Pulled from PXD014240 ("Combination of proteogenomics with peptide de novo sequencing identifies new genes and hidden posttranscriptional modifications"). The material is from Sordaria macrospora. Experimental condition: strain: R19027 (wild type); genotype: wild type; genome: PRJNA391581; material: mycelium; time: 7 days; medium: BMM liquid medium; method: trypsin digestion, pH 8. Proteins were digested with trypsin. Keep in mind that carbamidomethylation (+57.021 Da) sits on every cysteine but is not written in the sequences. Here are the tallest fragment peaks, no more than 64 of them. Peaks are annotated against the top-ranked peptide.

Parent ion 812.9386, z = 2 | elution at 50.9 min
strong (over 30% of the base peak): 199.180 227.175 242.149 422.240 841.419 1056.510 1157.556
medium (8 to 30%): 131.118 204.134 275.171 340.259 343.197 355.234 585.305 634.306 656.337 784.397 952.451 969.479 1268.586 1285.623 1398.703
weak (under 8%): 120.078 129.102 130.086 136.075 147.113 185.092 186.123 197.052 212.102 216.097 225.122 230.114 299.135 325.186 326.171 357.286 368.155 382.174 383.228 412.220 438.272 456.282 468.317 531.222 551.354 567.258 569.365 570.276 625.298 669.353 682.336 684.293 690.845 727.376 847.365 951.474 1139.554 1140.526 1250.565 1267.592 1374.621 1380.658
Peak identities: y1 (147.113) | y2 (204.134) | y3 (275.171) | y4 (422.240) | y5 (585.305) | y6 (656.337) | y7 (727.376) | y8 (784.397) | y9 (841.419) | y10 (969.479) | y11 (1056.510) | y12 (1157.556) | y13 (1285.623) | y14 (1398.703) | b2 (227.175) | b3 (340.259) | b4 (468.317) | b5 (569.365) | y1-18 (129.102) | y1-17 (130.086) | y2-18 (186.123) | y10-17 (952.451) | y12-18 (1139.554) | y12-17 (1140.526) | y12-18^2 (570.276) | y13-17 (1268.586) | y13-18^2 (634.306) | y14-18^2 (690.845) | b5-18 (551.354) | a2 (199.180) | int QT-18 (212.102) | int SQ (216.097) | int QT (230.114) | int LQ (242.149) | int LQT-18 (325.186) | int LQT (343.197) | int ILQ (355.234) | int AYF (382.174) | int ILQT (456.282) | immonium F (120.078) | immonium Y (136.075)
First choice: IILQTSQGGAAYFAGK - confident
Mods: none
Molecular formula: C74H117N19O22
Error: +0.4 ppm
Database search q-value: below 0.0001
From protein: Fructose-bisphosphate aldolase (SMACR_08213, A0A8S8ZDL3)
Observed mass: 1623.863 Da
Specificity: one end was not made by the enzyme
Order taken from the database: none